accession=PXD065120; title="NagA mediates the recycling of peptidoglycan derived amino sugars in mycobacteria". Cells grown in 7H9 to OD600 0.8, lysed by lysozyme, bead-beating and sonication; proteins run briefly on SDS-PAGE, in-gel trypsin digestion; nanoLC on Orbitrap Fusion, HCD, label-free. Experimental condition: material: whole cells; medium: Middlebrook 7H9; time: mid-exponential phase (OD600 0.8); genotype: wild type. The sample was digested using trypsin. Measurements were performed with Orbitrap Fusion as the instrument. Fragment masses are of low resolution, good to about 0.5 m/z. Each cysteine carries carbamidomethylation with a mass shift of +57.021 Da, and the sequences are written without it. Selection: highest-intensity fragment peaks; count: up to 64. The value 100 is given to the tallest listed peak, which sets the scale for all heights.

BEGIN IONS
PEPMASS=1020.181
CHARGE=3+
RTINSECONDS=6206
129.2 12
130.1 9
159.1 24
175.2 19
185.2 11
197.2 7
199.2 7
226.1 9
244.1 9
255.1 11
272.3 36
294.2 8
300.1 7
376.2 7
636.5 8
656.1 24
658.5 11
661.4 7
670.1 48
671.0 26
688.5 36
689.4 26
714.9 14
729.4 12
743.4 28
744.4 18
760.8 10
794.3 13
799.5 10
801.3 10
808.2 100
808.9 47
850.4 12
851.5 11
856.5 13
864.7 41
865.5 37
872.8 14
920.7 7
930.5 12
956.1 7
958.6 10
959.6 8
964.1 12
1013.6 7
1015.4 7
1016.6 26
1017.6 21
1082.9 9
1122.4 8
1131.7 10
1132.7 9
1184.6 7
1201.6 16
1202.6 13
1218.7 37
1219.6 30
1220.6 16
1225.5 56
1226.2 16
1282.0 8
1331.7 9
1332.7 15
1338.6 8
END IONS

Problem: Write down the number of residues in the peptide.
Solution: Peptide length = 27 residues.

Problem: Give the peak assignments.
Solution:
y1: 175.2
y3^2: 197.2
y6: 688.5
y9: 959.6
y10: 1016.6
y11: 1131.7
y12: 1218.7
y13: 1331.7
b2: 300.1
b10: 1201.6
b11: 1338.6
b11^2: 670.1
b12^2: 743.4
b13^2: 808.2
b14^2: 864.7
y3-NH3: 376.2
b10-NH3: 1184.6
a2: 272.3
W immonium: 159.1
y10 isotope: 1017.6
y11 isotope: 1132.7
b10 isotope: 1202.6
y12 isotope: 1219.6

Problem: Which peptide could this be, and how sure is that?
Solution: WLGDELRDSEHFELISDGSAIPVVAFR
Confidence: very high

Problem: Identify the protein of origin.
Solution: Glutamate decarboxylase (gadB, I7G5Y1), residues 359 to 385 (not unique: other genes encoding it, 1).

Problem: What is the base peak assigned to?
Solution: You are looking at b13^2 at m/z 808.2, which corresponds to the first 13 residues (WLGDELRDSEHFE), charge 2+.